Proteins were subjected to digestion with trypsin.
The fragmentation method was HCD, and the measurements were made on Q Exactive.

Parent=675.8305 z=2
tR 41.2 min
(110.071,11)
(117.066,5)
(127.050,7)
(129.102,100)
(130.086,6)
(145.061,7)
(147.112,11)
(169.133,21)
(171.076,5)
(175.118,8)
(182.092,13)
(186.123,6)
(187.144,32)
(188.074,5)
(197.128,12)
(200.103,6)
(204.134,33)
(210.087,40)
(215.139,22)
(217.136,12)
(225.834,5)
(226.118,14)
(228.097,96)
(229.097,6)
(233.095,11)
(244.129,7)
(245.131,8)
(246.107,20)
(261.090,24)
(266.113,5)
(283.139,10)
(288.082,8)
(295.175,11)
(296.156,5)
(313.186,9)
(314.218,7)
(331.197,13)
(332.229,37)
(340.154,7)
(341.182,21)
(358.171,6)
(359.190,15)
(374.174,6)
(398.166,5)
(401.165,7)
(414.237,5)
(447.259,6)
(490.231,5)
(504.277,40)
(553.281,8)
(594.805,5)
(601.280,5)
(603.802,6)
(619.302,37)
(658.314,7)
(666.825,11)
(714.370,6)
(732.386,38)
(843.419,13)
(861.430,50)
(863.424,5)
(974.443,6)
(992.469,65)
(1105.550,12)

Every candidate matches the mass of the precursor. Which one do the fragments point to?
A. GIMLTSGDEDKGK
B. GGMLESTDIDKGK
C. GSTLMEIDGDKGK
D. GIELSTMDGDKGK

The answer is C. Count of matched b and y ions: 4 for A, 5 for B, 16 for C and 6 for D.

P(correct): 99%
Peaks accounted for: 117.066 a2, 127.050 b2-H2O, 129.102 y1-H2O, 130.086 y1-NH3, 145.061 b2, 147.112 y1, 186.123 y2-H2O, 187.144 internal TL-CO, 197.128 internal TL-H2O, 204.134 y2, 215.139 internal TL, 217.136 internal LM-CO, 228.097 b3-H2O, 233.095 internal ME-CO, 244.129 internal DK, 245.131 internal LM, 246.107 b3, 261.090 internal ME, 288.082 internal DGD, 314.218 y3-H2O, 331.197 a4, 332.229 y3, 341.182 b4-H2O, 358.171 internal GDKG, 359.190 b4, 374.174 internal LME, 401.165 internal IDGD, 447.259 y4, 490.231 b5, 504.277 y5, 553.281 y10++, 603.802 y11++, 619.302 y6, 666.825 parent-H2O++, 714.370 y7-H2O, 732.386 y7, 843.419 y8-H2O, 861.430 y8, 992.469 y9, 1105.550 y10